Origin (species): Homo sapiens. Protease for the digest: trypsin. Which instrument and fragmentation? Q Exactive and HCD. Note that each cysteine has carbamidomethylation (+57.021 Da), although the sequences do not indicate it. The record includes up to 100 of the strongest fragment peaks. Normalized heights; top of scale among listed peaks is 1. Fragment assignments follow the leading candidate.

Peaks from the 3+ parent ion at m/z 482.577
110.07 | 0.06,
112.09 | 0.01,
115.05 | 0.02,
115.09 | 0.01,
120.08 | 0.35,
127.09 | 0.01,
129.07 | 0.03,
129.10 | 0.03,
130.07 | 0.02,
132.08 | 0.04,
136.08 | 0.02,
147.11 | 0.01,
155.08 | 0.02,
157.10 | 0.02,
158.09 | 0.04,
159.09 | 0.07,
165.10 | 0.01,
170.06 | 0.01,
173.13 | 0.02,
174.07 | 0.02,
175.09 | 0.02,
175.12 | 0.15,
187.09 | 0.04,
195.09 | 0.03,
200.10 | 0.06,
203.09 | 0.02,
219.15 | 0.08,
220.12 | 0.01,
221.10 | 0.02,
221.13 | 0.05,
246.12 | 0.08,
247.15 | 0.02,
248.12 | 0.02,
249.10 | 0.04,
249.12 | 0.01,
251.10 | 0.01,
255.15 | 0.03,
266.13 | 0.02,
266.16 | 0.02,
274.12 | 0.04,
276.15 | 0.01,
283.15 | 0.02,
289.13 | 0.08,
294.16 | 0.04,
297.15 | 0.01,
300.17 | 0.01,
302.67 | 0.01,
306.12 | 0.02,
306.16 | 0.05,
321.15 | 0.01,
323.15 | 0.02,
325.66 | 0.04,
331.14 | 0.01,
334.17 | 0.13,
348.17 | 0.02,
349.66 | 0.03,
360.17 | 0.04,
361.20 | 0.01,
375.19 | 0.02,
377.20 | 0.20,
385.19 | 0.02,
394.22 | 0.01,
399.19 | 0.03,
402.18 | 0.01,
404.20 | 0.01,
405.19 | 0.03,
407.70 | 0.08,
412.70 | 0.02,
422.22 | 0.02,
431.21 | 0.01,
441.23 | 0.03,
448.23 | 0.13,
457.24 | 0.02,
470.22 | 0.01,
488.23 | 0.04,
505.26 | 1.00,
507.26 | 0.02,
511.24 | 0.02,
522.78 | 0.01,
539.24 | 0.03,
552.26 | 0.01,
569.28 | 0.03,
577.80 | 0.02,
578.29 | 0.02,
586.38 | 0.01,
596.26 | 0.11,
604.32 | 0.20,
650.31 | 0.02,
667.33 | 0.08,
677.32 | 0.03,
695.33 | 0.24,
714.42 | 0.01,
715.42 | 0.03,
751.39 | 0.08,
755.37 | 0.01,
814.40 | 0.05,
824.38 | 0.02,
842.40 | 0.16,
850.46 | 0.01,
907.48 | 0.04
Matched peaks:
175.12 → y1
306.16 → y2
377.20 → y3
448.23 → y4
505.26 → y5
604.32 → y6
302.67 → y6²⁺
751.39 → y7
850.46 → y8
907.48 → y9
522.78 → y10²⁺
274.12 → b2
402.18 → b3
539.24 → b4
596.26 → b5
695.33 → b6
348.17 → b6²⁺
842.40 → b7
158.09 → y1-NH3
289.13 → y2-NH3
360.17 → y3-NH3
431.21 → y4-NH3
488.23 → y5-NH3
294.16 → y6-NH3²⁺
578.29 → y11-NH3²⁺
677.32 → b6-H2O
824.38 → b7-H2O
412.70 → b7-H2O²⁺
246.12 → a2
511.24 → a4
667.33 → a6
814.40 → a7
129.07 → int. GA
129.10 → int. GV-CO
157.10 → int. GV
195.09 → int. HG
200.10 → int. GAA
203.09 → int. AM
266.13 → int. QH
323.15 → int. QHG
331.14 → int. GAAM
422.22 → int. QHGV
441.23 → int. HGVF
110.07 → imm H
112.09 → imm R-NH3
120.08 → imm F
159.09 → imm W
Top candidate: SWQHGVFVGAAMR
Est. probability: 99%
Modified residues: none; Theoretical neutral mass: 1444.7034 Da; Intensity explained: 75%; Bond coverage: 11 of 12; Specificity: one end was not made by the enzyme